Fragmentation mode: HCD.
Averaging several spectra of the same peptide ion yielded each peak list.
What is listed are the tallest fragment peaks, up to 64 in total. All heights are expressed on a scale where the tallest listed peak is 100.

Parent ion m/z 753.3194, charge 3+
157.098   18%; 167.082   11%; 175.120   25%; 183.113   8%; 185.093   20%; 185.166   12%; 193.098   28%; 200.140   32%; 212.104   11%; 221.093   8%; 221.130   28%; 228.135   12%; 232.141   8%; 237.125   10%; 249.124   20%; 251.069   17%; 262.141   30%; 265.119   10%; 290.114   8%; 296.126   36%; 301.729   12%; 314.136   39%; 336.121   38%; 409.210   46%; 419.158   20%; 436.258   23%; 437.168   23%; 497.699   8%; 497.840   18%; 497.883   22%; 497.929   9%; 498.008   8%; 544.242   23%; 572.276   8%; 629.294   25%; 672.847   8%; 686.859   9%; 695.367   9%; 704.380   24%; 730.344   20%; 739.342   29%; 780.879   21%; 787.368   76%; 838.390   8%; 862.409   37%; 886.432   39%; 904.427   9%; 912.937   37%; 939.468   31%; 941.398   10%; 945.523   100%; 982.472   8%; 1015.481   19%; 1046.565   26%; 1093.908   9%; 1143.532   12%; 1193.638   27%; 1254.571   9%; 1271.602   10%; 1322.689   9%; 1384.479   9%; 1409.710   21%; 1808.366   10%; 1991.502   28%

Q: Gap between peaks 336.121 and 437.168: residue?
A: It works out to 101.047, which fits threonine (T) (residue mass 101.048).

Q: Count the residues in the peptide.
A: A total of 19 residues.

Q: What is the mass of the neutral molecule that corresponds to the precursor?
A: 2256.936 Da, where the mass equals 3 times (m/z − 1.00728).

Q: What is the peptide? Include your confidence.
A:
- DGYTFVSH[+79.9663]QQEVGTGYFDK, probability 99%

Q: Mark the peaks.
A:
262.141: y2
336.121: b3
409.210: y3
419.158: b4-H2O
437.168: b4
572.276: y4
629.294: y5
730.344: y6
787.368: y7
886.432: y8
1015.481: y9
1143.532: y10
1254.571: y11-NH3
1271.602: y11

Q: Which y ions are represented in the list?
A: y2, y3, y4, y5, y6, y7, y8, y9, y10 and y11.

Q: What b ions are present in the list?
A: b3 and b4.